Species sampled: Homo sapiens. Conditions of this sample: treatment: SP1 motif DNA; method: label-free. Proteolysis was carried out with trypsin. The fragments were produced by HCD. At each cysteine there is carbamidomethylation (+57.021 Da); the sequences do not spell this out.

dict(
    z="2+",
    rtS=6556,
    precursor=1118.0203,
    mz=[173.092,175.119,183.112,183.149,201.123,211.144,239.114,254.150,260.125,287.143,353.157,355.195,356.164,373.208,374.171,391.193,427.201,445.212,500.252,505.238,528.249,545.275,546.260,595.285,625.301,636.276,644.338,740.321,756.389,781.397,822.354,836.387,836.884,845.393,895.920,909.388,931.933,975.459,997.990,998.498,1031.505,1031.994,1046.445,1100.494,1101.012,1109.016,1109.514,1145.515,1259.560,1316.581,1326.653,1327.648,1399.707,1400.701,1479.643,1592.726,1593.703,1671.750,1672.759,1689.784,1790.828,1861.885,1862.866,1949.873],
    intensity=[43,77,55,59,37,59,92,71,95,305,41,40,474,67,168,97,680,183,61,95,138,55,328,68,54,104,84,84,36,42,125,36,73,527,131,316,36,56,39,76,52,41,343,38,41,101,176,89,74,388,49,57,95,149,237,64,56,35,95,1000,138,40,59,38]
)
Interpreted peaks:
m/z 175.12: y1 +R
m/z 391.19: y3 +SE
m/z 505.24: y4 +N
m/z 636.28: y5 +M
m/z 822.35: y6 +W
m/z 909.39: y7 +S
m/z 1046.45: y8 +H
m/z 1145.52: y9 +V
m/z 1259.56: y10 +N
m/z 1316.58: y11 +G
m/z 1479.64: y12 +Y
m/z 740.32: y12^2+
m/z 1592.73: y13 +L
m/z 1689.78: y14 +P
m/z 845.39: y14^2+
m/z 1790.83: y15 +T
m/z 895.92: y15^2+
m/z 1031.51: y18^2+ +LSA
m/z 287.14: b2 +(ac)-ML
m/z 374.17: b3 +S
m/z 445.21: b4 +A
m/z 546.26: b5 +T
m/z 756.39: b7 +PL
m/z 1326.65: b12
m/z 1672.76: y14-NH3
m/z 836.39: y14-H2O^2+
m/z 836.88: y14-NH3^2+
m/z 356.16: b3-H2O
m/z 427.20: b4-H2O
m/z 528.25: b5-H2O
m/z 625.30: b6-H2O
m/z 1109.02: parent-H2O^2+
m/z 1109.51: parent-NH3^2+
m/z 173.09: internal-AT
m/z 183.11: internal-LS-H2O
m/z 183.15: internal-PL-CO
m/z 201.12: internal-LS
m/z 211.14: internal-PL
m/z 260.13: internal-SAT
m/z 373.21: internal-LSAT
m/z 545.28: internal-PLYGN
m/z 644.34: internal-PLYGNV
m/z 1327.65: b12 13C
Rank 1: (ac)-MLSATPLYGNVHSWMNSER
Match confidence: 99%
Theoretical neutral mass: 2234.0249 Da
Mass error: +0.5 ppm
Cleavages seen: 17 of 18
Protein: BCL-6 corepressor (BCOR, Q6W2J9)
Position in protein: 1-19
Species: Homo sapiens
Observed mass: 2234.026 Da
Order not shown by the fragments: S17-E18